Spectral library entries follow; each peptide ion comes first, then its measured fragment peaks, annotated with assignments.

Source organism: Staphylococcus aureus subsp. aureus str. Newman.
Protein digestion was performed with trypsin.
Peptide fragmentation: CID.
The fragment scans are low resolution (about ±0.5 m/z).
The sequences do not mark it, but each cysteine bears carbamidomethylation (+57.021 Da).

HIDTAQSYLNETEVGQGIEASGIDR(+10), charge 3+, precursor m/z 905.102
```
557.5:32 [y(5)]
628.4:49 [y(6)]
687.5:65 [b(12)^2+]
742.1:26
743.2:52
752.1:26 [b(13)^2+]
756.6:49
757.6:82 [y(7)]
801.6:26 [b(14)^2+]
813.7:27
857.3:35
862.1:34
866.3:26
870.0:70
870.6:36 [y(8)]
878.7:34
883.2:33
885.1:54
887.6:100
893.0:41
896.0:30
923.4:26
927.0:30
927.8:76 [y(9)]
970.0:41
970.7:30
979.2:53 [b(18)^2+]
1033.1:27
1043.6:65 [b(19)^2+]
1052.8:29
1079.4:31 [b(20)^2+]
1091.8:42
1112.8:56 [y(11)]
1113.9:66
1122.5:35 [b(21)^2+]
1123.6:38
1177.6:39
1207.7:40 [b(23)^2+]
1223.5:35
1272.8:28 [b(11)]
```
Probability correct: 99%

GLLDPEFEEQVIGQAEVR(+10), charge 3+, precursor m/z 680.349
```
399.2:16
484.3:18 [y(4)]
608.2:30
609.6:18
612.5:20 [y(5)]
628.3:23
629.6:19 [b(11)^2+]
634.5:17 [y(11)^2+]
636.6:19
651.6:16
652.6:18 [y(6)-17]
662.6:39
663.6:25
667.5:17
668.6:27
669.5:100 [y(6)]
670.4:16 [y(6) 13C]
671.7:59
672.5:21
707.9:14 [y(12)^2+]
714.7:23 [b(13)^2+]
760.2:16
780.2:24
782.7:61 [y(7)]
783.7:16 [y(7) 13C]
793.7:16
801.0:16
807.7:15
814.0:27 [b(15)^2+]
821.2:47 [y(14)^2+]
825.4:17
831.0:36
845.6:48
857.4:23
866.6:14
878.8:40 [y(15)^2+ or b(16)^2+]
911.8:25
914.0:32
1158.8:20
1257.8:33 [b(11)]
```
Probability correct: 99%